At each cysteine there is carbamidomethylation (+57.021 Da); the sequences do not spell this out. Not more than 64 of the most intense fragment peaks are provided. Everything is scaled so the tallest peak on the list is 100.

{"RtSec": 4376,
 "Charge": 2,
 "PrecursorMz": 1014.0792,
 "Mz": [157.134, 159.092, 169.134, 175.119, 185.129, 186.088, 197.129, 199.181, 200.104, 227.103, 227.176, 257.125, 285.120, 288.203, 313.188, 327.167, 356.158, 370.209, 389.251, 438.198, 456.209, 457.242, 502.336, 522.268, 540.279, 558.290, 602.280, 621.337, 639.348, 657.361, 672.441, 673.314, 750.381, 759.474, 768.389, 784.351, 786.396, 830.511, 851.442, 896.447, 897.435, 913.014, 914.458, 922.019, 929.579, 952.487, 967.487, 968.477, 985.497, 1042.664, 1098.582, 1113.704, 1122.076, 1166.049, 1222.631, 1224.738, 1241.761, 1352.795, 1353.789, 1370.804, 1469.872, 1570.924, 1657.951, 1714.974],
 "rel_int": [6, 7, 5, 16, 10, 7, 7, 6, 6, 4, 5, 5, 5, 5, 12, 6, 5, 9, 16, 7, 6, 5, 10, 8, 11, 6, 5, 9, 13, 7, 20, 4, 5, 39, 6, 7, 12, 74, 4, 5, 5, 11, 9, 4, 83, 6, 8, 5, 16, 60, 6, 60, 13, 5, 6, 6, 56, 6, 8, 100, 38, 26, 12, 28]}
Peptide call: LAQGSTVEQAIVASGLLTLR - almost certain, 99%
Monoisotopic mass: 2026.1423 Da; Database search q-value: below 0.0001; Observed mass: 2026.144 Da; Stretches of unproven order: L1-A2, G15-L16
Fragment assignments: y1 175.119 | y2 288.203 | y3 389.251 | y4 502.336 | y6 672.441 | y7 759.474 | y8 830.511 | y9 929.579 | y10 1042.664 | y11 1113.704 | y12 1241.761 | y13 1370.804 | y14 1469.872 | y15 1570.924 | y16 1657.951 | y17 1714.974 | y18²⁺ 922.019 | b2 185.129 | b3 313.188 | b4 370.209 | b5 457.242 | b6 558.290 | b7 657.361 | b8 786.396 | b9 914.458 | b10 985.497 | b11 1098.582 | y12-NH3 1224.738 | y13-H2O 1352.795 | y13-NH3 1353.789 | y18-H2O²⁺ 913.014 | b6-H2O 540.279 | b7-H2O 639.348 | b8-H2O 768.389 | b9-H2O 896.447 | b9-NH3 897.435 | b10-H2O 967.487 | b10-NH3 968.477 | a2 157.134 | QG internal 186.088 | LL-CO internal 199.181 | AQ internal 200.104 | LL internal 227.176 | AQG internal 257.125

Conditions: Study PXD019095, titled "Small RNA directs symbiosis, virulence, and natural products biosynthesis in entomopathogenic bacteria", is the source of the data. Origin (species): Photorhabdus laumondii. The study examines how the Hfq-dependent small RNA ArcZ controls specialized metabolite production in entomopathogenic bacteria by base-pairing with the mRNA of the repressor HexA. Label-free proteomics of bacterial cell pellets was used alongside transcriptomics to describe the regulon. Proteins were subjected to digestion with trypsin. MS used: Q Exactive.